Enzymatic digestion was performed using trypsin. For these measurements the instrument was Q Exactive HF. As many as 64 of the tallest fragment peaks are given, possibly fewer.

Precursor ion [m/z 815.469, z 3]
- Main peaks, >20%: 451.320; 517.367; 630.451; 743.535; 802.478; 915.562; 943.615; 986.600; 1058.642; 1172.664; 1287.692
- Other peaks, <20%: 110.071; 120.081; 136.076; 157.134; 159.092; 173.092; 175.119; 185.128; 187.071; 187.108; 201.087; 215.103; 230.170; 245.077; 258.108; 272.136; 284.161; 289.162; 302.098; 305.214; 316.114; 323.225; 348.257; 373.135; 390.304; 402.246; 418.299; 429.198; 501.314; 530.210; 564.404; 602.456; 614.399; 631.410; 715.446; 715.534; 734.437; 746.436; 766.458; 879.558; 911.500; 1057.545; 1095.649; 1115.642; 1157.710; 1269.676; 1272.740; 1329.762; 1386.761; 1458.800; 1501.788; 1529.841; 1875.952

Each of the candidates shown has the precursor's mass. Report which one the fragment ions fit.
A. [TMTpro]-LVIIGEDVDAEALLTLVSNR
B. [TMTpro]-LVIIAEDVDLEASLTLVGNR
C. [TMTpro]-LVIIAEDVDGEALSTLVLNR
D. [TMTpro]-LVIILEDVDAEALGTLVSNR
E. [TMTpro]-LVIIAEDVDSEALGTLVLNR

Candidate C: [TMTpro]-LVIIAEDVDGEALSTLVLNR. Match counts for b and y ions: 13 for A, 14 for B, 25 for C, 6 for D and 18 for E.

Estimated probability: 99%
Peak annotations: 157.134 -> internal-IA-CO | 173.092 -> internal-AE-CO | 175.119 -> y1 | 185.128 -> internal-IA | 187.071 -> internal-GE | 187.108 -> internal-DV-CO | 201.087 -> internal-AE | 215.103 -> internal-DV | 245.077 -> internal-ED | 258.108 -> internal-GEA | 272.136 -> y2-NH3 | 289.162 -> y2 | 302.098 -> internal-DGE | 305.214 -> tag ion | 316.114 -> internal-AED | 373.135 -> internal-DGEA | 390.304 -> a1 | 402.246 -> y3 | 418.299 -> b1 | 429.198 -> internal-IAED | 501.314 -> y4 | 517.367 -> b2 | 602.456 -> a3 | 614.399 -> y5 | 630.451 -> b3 | 715.446 -> y6 | 743.535 -> b4 | 802.478 -> y7 | 915.562 -> y8 | 943.615 -> b6 | 986.600 -> y9 | 1058.642 -> b7 | 1115.642 -> y10 | 1157.710 -> b8 | 1172.664 -> y11 | 1269.676 -> y12-H2O | 1272.740 -> b9 | 1287.692 -> y12 | 1329.762 -> b10 | 1386.761 -> y13 | 1458.800 -> b11 | 1501.788 -> y14 | 1529.841 -> b12